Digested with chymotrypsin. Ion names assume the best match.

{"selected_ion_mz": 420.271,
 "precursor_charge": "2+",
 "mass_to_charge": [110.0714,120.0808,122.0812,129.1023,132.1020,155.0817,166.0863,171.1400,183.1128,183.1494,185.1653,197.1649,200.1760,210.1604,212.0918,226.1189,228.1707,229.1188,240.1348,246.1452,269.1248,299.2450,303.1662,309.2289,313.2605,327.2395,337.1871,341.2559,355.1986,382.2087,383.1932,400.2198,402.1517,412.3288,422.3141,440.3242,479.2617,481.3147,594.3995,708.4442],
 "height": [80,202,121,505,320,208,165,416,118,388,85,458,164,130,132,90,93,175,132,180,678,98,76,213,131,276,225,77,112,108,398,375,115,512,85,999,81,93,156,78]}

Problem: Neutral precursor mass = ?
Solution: Using (m/z − 1.00728) × 2, the mass is 838.527 Da.

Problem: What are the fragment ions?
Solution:
132.1020  y1
246.1452  y2
303.1662  y3
400.2198  y4
228.1707  b2
327.2395  b3
440.3242  b4
594.3995  b6
708.4442  b7
229.1188  y2-NH3
382.2087  y4-H2O
383.1932  y4-NH3
210.1604  b2-H2O
309.2289  b3-H2O
422.3141  b4-H2O
200.1760  a2
299.2450  a3
412.3288  a4
155.0817  internal PG
269.1248  internal PGN

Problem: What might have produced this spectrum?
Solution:
* KVVIPGNL - secure

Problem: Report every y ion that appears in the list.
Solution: y1, y2, y3 and y4.

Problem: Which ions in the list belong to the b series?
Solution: b2, b3, b4, b6 and b7.